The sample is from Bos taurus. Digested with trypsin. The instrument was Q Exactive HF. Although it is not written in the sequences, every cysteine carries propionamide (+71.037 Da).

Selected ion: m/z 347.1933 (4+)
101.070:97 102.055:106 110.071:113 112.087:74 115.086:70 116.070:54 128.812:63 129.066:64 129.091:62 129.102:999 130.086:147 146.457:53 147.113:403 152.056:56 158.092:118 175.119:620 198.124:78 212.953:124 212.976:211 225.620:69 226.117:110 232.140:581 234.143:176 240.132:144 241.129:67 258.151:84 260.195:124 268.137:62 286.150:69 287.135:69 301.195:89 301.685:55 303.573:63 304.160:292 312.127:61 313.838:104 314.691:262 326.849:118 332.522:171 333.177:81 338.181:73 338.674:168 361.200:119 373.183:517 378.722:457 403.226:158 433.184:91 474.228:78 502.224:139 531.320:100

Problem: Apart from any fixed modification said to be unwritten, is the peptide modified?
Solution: No reportable modification.

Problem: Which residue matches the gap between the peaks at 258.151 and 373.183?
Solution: A residue mass of 115.027, that of aspartate (D), matches the observed gap of 115.032.

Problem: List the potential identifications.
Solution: TRDEKPQKVER
Confidence: 99%

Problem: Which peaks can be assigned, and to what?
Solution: 175.119: y1, 373.183: b3, 378.722: y6^2+, 304.160: y2, 403.226: y3, 502.224: b4, 158.092: y1-17, 102.055: Imm-E, 531.320: y4, 101.070: Imm-Q, 258.151: b2, 474.228: a4, 112.087: Imm-R-17, 286.150: y2-18, 287.135: y2-17, 241.129: b2-17

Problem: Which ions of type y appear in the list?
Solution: y1, y2, y3, y4 and y6.